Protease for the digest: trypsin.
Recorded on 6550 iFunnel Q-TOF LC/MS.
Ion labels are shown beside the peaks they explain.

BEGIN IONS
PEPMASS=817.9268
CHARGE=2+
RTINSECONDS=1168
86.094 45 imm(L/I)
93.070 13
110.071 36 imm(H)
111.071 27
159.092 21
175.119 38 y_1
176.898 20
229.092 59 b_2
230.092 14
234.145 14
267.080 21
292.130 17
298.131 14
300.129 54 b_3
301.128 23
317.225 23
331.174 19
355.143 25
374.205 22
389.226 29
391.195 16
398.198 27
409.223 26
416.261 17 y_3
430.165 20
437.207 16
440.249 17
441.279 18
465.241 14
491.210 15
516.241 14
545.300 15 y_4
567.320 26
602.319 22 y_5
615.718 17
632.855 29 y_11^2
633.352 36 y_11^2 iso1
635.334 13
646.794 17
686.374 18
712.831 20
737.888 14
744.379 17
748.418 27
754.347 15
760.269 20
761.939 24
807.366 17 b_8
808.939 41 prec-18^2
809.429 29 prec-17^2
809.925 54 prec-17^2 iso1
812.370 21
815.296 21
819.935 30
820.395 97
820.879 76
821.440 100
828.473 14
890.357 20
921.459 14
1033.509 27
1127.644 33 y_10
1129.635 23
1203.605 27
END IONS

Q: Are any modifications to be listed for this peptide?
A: No, there is none to report.

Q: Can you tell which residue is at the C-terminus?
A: Arginine [R].

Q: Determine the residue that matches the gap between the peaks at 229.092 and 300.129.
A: The gap comes to 71.037. The residue that fits is alanine (A), residue mass 71.037.

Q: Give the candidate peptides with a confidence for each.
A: NNAAHGIEIIGEQLR
Posterior probability: 0.99

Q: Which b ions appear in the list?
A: b2, b3 and b8.

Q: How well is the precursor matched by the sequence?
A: Calculated m/z: 817.9341; error: -8.9 ppm.